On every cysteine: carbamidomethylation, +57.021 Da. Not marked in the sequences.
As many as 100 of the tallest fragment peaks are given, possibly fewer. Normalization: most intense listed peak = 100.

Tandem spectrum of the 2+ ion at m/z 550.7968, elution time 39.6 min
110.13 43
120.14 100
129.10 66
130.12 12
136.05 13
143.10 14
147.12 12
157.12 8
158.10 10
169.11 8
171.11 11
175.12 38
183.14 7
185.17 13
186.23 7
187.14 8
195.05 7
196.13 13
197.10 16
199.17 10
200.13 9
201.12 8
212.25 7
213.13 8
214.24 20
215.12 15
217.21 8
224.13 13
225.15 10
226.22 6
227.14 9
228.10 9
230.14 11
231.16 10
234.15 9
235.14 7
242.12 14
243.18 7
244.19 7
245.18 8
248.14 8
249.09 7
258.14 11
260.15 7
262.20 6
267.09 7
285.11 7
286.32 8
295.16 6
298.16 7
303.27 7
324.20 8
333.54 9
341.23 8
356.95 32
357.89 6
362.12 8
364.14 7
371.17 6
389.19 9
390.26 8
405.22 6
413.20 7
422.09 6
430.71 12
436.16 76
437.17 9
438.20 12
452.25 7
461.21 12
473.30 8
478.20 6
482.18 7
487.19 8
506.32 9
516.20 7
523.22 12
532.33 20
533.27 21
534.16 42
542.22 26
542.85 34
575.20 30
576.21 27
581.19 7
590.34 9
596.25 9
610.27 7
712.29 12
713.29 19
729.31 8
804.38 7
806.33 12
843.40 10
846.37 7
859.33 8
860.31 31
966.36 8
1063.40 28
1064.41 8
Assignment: QLFHGELTR
ID confidence: 99%
Formula: C49H77N15O14
Mass error: +1.5 ppm
Share of listed intensity explained: 25%
Cleavages seen: 3 of 8
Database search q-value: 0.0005
Ions assigned:
110.13  imm(H)
120.14  imm(F)
157.12  y1-H2O
158.10  y1-NH3
175.12  y1
214.24  a2
224.13  b2-H2O
242.12  b2
258.14  y2-H2O
356.95  y6²⁺ or b6²⁺
389.19  y3 or b3
575.20  y5
712.29  y6 or b6
859.33  y7

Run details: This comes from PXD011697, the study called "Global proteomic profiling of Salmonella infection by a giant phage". Organism of origin: Salmonella phage SPN3US. The sample: material: cells; medium: M9CA medium with glucose. enzyme=trypsin. The measurements were made on Orbitrap Fusion Lumos. Fragment tolerance: 0.5 m/z.